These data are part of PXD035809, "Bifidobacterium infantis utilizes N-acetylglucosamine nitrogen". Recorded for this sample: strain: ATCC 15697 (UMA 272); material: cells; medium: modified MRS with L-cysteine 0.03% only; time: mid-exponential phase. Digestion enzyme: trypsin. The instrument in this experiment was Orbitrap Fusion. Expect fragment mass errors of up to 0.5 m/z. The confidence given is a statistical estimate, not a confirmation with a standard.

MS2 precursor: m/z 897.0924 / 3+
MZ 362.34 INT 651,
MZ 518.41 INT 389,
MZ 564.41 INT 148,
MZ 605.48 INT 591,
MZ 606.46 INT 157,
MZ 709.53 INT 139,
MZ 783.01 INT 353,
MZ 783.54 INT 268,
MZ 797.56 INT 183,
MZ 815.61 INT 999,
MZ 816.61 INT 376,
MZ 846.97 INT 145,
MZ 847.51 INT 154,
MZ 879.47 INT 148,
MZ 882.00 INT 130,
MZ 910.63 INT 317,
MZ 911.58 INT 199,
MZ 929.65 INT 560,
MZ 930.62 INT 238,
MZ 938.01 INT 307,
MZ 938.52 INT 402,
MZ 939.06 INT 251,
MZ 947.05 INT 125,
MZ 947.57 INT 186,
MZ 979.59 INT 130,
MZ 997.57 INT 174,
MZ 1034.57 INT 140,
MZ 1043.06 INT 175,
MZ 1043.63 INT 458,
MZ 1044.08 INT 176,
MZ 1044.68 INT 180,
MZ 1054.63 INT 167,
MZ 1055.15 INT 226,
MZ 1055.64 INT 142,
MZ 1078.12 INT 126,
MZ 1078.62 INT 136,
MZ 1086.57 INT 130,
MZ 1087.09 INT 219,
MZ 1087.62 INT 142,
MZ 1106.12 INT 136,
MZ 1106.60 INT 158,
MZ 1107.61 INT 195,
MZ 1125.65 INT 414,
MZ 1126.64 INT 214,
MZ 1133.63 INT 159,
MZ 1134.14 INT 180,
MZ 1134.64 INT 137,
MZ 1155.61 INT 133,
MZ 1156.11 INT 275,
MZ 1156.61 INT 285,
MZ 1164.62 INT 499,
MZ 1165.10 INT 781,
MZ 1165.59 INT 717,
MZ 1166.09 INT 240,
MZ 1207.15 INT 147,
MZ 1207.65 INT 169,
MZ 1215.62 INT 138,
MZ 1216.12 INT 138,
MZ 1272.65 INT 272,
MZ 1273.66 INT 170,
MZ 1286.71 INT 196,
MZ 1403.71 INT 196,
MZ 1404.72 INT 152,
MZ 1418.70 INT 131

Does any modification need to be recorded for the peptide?
Modifications to report: none.

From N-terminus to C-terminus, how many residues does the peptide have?
24 residues in total.

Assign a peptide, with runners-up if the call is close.
EFFGTSQLSQFMDQNNPLSGVTNK - 99%

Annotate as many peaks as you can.
y3 at 362.34; y5 at 518.41; b5-18 at 564.41; y6 at 605.48; y6 isotope at 606.46; y13^2+ at 709.53; y14^2+ at 783.01; b7 or y8-18 at 797.56; y8 at 815.61; y8 isotope at 816.61; y15^2+ at 846.97; b8 at 910.63; y9 at 929.65; y9 isotope at 930.62; b16^2+ at 938.01; y17^2+ at 947.05; b9-18 at 979.59; b9 at 997.57; b18^2+ at 1043.06; y10 at 1043.63; y19^2+ at 1054.63; b19^2+ at 1086.57; b20-18^2+ at 1106.12; b10-18 at 1107.61; b10 at 1125.65; b10 isotope at 1126.64; y21^2+ at 1133.63; b21-18^2+ at 1155.61; b21^2+ at 1164.62; y22^2+ at 1207.15; y12 at 1286.71; b12 at 1403.71; b12 isotope at 1404.72

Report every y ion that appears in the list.
y3, y5, y6, y8, y9, y10, y12, y13, y14, y15, y17, y19, y21 and y22.